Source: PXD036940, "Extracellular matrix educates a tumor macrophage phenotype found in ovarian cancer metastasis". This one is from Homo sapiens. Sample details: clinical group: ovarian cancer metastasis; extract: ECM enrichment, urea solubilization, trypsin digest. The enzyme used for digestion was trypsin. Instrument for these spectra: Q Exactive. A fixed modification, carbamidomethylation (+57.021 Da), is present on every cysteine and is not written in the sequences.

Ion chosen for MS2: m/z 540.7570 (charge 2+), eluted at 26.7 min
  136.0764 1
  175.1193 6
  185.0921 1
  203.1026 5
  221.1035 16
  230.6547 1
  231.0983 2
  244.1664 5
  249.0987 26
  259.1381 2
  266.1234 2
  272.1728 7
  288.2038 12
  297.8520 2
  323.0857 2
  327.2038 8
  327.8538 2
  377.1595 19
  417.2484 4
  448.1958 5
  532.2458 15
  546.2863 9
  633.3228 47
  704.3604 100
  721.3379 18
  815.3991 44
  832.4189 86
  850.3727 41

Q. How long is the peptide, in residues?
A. Its length is 9 residues.

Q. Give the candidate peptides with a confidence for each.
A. (-17.03)-QHQASEEIR
Estimated probability: 99%

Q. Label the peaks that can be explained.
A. [(175.1193, "y1"), (221.1035, "a2"), (249.0987, "b2"), (266.1234, "int HQ"), (288.2038, "y2"), (377.1595, "b3"), (417.2484, "y3"), (448.1958, "b4"), (532.2458, "precursor-NH3 2+"), (546.2863, "y4"), (633.3228, "y5"), (704.3604, "y6"), (815.3991, "y7-NH3"), (832.4189, "y7")]

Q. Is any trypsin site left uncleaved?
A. No, none.

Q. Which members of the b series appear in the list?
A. b2, b3 and b4.